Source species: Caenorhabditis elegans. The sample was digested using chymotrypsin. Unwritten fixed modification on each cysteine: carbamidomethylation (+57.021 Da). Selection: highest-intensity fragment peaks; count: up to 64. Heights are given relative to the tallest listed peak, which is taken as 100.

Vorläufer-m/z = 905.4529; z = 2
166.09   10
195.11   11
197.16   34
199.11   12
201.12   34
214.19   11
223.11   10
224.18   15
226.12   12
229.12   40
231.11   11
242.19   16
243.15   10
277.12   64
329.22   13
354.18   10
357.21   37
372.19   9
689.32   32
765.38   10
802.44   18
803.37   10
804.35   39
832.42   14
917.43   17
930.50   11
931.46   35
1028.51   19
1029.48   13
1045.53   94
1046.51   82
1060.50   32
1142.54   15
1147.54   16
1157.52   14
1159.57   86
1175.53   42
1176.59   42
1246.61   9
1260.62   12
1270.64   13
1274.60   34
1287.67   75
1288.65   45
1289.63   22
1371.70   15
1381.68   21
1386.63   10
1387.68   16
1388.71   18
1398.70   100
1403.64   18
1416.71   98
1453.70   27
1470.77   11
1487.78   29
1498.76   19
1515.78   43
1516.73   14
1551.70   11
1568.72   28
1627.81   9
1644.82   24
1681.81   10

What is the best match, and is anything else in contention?
KIDSTTRAGDNKEVEF
Estimated confidence: very strong

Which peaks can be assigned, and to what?
166.09 y(1); 201.12 internal ID-CO; 214.19 a(2); 224.18 b(2)-H2O; 229.12 internal ID; 242.19 b(2); 243.15 internal NK; 277.12 y(2)-H2O; 329.22 a(3); 354.18 internal NKE-H2O; 357.21 b(3); 372.19 internal NKE; 765.38 y(6); 802.44 b(7); 930.50 b(9); 1028.51 b(10)-NH3; 1045.53 b(10); 1142.54 b(11)-NH3; 1147.54 y(10)-NH3; 1159.57 b(11); 1270.64 b(12)-NH3; 1287.67 b(12); 1388.71 a(13); 1398.70 b(13)-H2O; 1416.71 b(13); 1453.70 y(13); 1487.78 a(14); 1498.76 b(14)-NH3; 1515.78 b(14); 1551.70 y(14)-NH3; 1568.72 y(14); 1644.82 b(15); 1681.81 y(15)

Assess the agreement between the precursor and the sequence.
m/z calculated: 905.4525. Resulting error: +0.4 ppm.

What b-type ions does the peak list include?
b2, b3, b7, b9, b10, b11, b12, b13, b14 and b15.

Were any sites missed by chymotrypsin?
There are none.

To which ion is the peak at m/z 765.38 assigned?
You are looking at y(6) at m/z 765.38, which corresponds to the last 6 residues (NKEVEF), charge 1+.